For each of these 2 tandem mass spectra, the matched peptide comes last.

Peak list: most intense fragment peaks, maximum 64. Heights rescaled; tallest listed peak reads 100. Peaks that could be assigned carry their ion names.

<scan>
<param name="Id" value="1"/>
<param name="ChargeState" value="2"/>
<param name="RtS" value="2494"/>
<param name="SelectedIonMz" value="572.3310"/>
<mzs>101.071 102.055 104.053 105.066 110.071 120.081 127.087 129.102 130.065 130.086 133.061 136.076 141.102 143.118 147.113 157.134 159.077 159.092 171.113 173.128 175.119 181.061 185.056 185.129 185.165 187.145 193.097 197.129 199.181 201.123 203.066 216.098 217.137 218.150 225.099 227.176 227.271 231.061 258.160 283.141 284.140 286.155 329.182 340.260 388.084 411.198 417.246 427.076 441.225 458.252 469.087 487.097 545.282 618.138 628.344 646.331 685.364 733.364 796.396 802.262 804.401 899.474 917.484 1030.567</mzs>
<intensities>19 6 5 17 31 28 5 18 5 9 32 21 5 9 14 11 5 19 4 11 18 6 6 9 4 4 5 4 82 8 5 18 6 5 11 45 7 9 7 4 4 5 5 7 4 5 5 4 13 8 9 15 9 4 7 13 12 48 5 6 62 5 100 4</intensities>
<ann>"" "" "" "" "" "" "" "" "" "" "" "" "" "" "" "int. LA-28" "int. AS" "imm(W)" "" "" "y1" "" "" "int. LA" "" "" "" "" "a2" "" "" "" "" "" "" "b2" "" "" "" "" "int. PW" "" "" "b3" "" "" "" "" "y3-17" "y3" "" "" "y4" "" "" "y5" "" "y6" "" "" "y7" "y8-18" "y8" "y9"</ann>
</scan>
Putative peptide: LILASTSPWR (firm)
PTMs: none | Calculated monoisotopic mass: 1142.6448 Da | Precursor neutral mass: 1142.647 Da

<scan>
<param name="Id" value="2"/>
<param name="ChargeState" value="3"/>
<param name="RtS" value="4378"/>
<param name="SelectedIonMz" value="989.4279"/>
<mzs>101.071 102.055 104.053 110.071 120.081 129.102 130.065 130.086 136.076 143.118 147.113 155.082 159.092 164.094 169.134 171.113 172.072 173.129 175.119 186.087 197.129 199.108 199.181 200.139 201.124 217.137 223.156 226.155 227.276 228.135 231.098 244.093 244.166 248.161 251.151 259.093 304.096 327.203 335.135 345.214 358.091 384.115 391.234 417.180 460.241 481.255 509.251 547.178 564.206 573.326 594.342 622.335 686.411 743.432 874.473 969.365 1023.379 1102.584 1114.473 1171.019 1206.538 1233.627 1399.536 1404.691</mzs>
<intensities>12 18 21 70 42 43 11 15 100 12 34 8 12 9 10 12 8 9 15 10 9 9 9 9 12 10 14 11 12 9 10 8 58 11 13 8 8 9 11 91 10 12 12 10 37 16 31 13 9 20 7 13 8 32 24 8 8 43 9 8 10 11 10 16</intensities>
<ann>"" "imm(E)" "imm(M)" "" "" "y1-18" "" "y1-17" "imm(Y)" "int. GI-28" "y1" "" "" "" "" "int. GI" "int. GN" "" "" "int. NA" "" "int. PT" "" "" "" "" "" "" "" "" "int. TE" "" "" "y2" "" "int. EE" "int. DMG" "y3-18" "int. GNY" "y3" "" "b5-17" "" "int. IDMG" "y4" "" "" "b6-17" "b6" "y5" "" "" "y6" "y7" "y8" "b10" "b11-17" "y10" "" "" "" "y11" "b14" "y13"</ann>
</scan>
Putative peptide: GGDGNYGYNAATEEYGNMIDMGILDPTK (good)
PTMs: none | Calculated monoisotopic mass: 2965.2746 Da | Precursor neutral mass: 2965.262 Da

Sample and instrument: Proteolytic enzyme: trypsin. Spectra were acquired by HCD fragmentation.